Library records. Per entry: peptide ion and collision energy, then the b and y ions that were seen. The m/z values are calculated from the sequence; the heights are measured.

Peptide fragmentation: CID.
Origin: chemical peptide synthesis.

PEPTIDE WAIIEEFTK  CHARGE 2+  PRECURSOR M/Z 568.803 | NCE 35
248.160,7 <y2>
258.124,53 <b2>
327.161,1 <y5²⁺>
371.208,34 <b3>
395.229,8 <y3>
440.245,5 <y7²⁺>
475.763,1 <y8²⁺>
484.292,13 <b4>
524.271,16 <y4>
613.334,4 <b5>
653.314,36 <y5>
742.377,3 <b6>
766.398,83 <y6>
879.482,100 <y7>
889.445,5 <b7>
950.519,11 <y8>
990.493,4 <b8>

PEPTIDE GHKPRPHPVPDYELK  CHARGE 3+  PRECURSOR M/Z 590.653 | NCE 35
195.088,11 <b2>
195.123,11 <y3²⁺>
260.197,11 <y2>
323.183,3 <b3>
334.169,1 <y5²⁺>
337.198,1 <b6²⁺>
382.695,1 <y6²⁺>
389.239,1 <y3>
405.728,6 <b7²⁺>
420.235,1 <b4>
432.229,1 <y7²⁺>
454.254,2 <b8²⁺>
480.755,5 <y8²⁺>
503.788,28 <b9²⁺>
549.285,1 <y9²⁺>
552.303,19 <y4>
552.315,19 <b10²⁺>
576.336,2 <b5>
597.811,1 <y10²⁺>
609.828,24 <b11²⁺>
667.330,1 <y5>
673.389,1 <b6>
675.862,2 <y11²⁺>
691.360,4 <b12²⁺>
724.388,100 <y12²⁺>
755.881,77 <b13²⁺>
764.383,31 <y6>
788.436,60 <y13²⁺>
810.448,14 <b7>
812.423,25 <b14²⁺>
856.965,1 <y14²⁺>
863.451,1 <y7>
907.501,1 <b8>
960.504,6 <y8>
1006.569,3 <b9>
1097.563,1 <y9>
1103.622,1 <b10>
1194.615,1 <y10>
1218.649,1 <b11>
1350.716,1 <y11>
1447.769,1 <y12>

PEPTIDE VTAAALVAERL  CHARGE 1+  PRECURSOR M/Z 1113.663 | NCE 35
343.198,1 <b4>
414.235,7 <b5>
417.246,2 <y3>
488.283,6 <y4>
527.319,35 <b6>
587.351,5 <y5>
626.387,23 <b7>
697.424,8 <b8>
700.435,7 <y6>
771.472,4 <y7>
826.467,6 <b9>
842.509,10 <y8>
913.547,8 <y9>
982.568,100 <b10>
1014.594,2 <y10>

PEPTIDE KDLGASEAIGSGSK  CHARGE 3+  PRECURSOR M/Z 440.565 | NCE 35
146.087,1 <y3²⁺>
147.113,3 <y1>
179.110,1 <b3²⁺>
189.603,1 <y4²⁺>
218.114,2 <y5²⁺>
234.145,2 <y2>
243.140,1 <b5²⁺>
244.129,1 <b2>
274.656,20 <y6²⁺>
286.656,2 <b6²⁺>
291.166,8 <y3>
310.174,11 <y7²⁺>
351.177,10 <b7²⁺>
357.213,4 <b3>
374.695,4 <y8²⁺>
378.198,23 <y4>
386.695,45 <b8²⁺>
414.235,3 <b4>
418.211,16 <y9²⁺>
435.220,100 <y5>
443.237,1 <b9²⁺>
471.748,9 <b10²⁺>
482.241,1 <y11²⁺>
485.272,12 <b5>
515.264,5 <b11²⁺>
538.783,3 <y12²⁺>
543.775,3 <b12²⁺>
548.304,41 <y6>
572.304,4 <b6>
587.291,11 <b13²⁺>
596.296,2 <y13²⁺>
619.341,15 <y7>
701.346,16 <b7>
748.384,2 <y8>
772.384,36 <b8>
885.468,1 <b9>
942.489,1 <b10>

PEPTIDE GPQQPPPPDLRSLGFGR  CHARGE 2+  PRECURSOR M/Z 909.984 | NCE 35
283.140,3 <b3>
379.209,2 <y3>
411.199,9 <b4>
436.230,4 <y4>
453.269,7 <y8²⁺>
508.251,7 <b5>
510.783,1 <y9²⁺>
549.314,7 <y5>
559.309,4 <y10²⁺>
592.315,1 <b11²⁺>
605.304,4 <b6>
607.836,7 <y11²⁺>
635.831,3 <b12²⁺>
636.346,18 <y6>
656.362,14 <y12²⁺>
692.373,2 <b13²⁺>
702.357,3 <b7>
704.888,100 <y13²⁺>
768.918,16 <y14²⁺>
792.448,5 <y7>
794.418,6 <b15²⁺>
799.410,5 <b8>
832.947,11 <y15²⁺>
881.473,31 <y16²⁺>
905.532,1 <y8>
914.437,3 <b9>
1020.559,4 <y9>
1027.521,1 <b10>
1117.611,5 <y10>
1183.622,6 <b11>
1214.664,7 <y11>
1270.654,4 <b12>
1311.717,17 <y12>
1383.738,3 <b13>
1408.770,24 <y13>
1440.759,1 <b14>
1536.828,3 <y14>
1587.828,1 <b15>
1644.849,10 <b16>
1664.887,1 <y15>

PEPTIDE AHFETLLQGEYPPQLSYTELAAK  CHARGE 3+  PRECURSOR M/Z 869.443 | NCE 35
266.160,1 <y5²⁺>
289.187,1 <y3>
350.177,1 <b6²⁺>
356.172,1 <b3>
398.216,1 <y7²⁺>
402.271,1 <y4>
441.732,1 <y8²⁺>
470.748,1 <b8²⁺>
485.214,1 <b4>
498.274,1 <y9²⁺>
531.314,1 <y5>
562.303,1 <y10²⁺>
563.780,2 <b10²⁺>
586.262,1 <b5>
610.830,1 <y11²⁺>
632.361,2 <y6>
645.312,8 <b11²⁺>
659.356,100 <y12²⁺>
693.838,4 <b12²⁺>
699.346,2 <b6>
740.888,14 <y13²⁺>
742.364,2 <b13²⁺>
795.425,4 <y7>
805.409,1 <y14²⁺>
806.394,2 <b14²⁺>
812.430,4 <b7>
833.920,4 <y15²⁺>
882.457,5 <y8>
897.949,4 <y16²⁺>
940.489,7 <b8>
954.491,2 <y17²⁺>
995.541,5 <y9>
997.510,2 <b9>
1011.033,1 <y18²⁺>
1103.029,1 <b19²⁺>
1123.599,1 <y10>
1126.078,3 <y20²⁺>
1126.553,10 <b10>
1159.571,2 <b20²⁺>
1220.652,7 <y11>
1289.616,31 <b11>
1317.705,21 <y12>
1386.669,1 <b12>
1480.768,2 <y13>
1609.811,1 <y14>
1611.780,1 <b14>
1666.832,1 <y15>
1724.864,1 <b15>